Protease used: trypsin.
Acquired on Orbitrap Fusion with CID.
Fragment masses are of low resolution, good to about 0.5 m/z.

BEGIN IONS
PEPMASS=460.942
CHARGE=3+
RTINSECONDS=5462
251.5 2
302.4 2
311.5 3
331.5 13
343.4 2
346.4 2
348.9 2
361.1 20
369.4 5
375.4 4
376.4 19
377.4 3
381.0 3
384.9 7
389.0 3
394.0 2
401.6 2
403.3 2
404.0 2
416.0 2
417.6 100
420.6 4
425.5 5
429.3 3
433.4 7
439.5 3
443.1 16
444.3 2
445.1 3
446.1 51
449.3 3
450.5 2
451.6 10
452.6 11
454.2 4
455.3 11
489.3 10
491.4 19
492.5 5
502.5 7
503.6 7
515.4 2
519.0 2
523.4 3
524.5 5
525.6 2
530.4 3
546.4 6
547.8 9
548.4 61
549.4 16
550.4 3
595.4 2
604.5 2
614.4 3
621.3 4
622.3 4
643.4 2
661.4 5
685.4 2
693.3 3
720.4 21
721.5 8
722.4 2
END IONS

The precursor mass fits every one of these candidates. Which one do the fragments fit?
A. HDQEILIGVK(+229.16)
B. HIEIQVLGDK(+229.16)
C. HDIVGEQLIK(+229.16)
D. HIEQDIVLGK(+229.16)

Pick B, HIEIQVLGDK(+229.16).

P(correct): 95%
Assignments: y1 (376.4) | y2 (491.4) | y3 (548.4) | y4 (661.4) | y4 2+ (331.5) | b5 (621.3) | b6 (720.4) | b6 2+ (361.1) | b7 2+ (417.6) | b8 2+ (446.1) | y3-H2O (530.4) | y4-H2O (643.4) | precursor-H2O 3+ (455.3) | y1 iso1 (377.4) | y2 iso1 (492.5) | y3 iso1 (549.4) | b6 iso1 (721.5)